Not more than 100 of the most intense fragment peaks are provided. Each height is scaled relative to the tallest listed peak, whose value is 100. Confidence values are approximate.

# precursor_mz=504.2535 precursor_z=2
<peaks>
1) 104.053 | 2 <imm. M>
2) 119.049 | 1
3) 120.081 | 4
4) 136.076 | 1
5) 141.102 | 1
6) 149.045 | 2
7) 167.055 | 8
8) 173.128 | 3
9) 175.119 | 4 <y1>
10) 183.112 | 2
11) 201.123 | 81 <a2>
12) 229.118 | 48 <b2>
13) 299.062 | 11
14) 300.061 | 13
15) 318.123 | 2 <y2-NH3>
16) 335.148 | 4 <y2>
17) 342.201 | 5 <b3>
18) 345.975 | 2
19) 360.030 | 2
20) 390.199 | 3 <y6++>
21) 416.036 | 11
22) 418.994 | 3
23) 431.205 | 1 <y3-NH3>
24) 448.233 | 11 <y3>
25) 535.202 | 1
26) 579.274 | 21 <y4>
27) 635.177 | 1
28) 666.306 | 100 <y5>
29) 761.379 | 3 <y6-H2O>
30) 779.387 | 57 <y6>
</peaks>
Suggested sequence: DLLSMLC(+57.02)R - near certain
Molecular formula: C41H74N12O13S2; Calculated monoisotopic mass: 1006.4940 Da; Intensity explained: 84%; From protein: Syntabulin (SYBU, Q9NX95); Protein positions: 203-210; Taxon: Homo sapiens; Measured neutral mass: 1006.492 Da; Residues whose order the peaks leave open: D1-L2

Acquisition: Source species: Homo sapiens. Sample details: strain: HCT116; material: cells; treatment: DSP crosslinking; extract: immunoprecipitation, on-bead tryptic digest. The digestion used trypsin. Acquisition was done on Q Exactive Plus. Peaks come from MaxQuant's processed lists, in which most multiply charged fragments are given as 1+.